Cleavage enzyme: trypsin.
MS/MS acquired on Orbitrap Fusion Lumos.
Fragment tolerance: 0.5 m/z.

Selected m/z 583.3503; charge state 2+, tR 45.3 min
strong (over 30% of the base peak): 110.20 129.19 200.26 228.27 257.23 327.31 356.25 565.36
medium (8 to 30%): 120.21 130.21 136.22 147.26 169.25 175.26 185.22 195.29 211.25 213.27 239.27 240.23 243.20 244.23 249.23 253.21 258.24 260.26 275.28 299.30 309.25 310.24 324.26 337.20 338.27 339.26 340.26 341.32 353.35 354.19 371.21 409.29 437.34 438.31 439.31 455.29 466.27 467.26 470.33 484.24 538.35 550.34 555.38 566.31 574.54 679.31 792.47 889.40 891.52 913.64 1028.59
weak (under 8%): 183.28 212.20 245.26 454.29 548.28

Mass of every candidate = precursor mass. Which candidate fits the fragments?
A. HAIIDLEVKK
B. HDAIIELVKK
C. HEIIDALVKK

Candidate B. Ion types: b and y; matched: 6 for A, 12 for B and 8 for C.

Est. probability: 0.99
Interpreted peaks: 147.26 = y_1 | 275.28 = y_2 | 913.64 = y_8 | 1028.59 = y_9 | 253.21 = b_2 | 324.26 = b_3 | 437.34 = b_4 | 550.34 = b_5 | 679.31 = b_6 | 792.47 = b_7 | 891.52 = b_8 | 129.19 = y_1-H2O | 257.23 = y_2-H2O | 409.29 = a_4 | 356.25 = y_3-H2O or y_6-H2O^2+ | 574.54 = parent-H2O^2+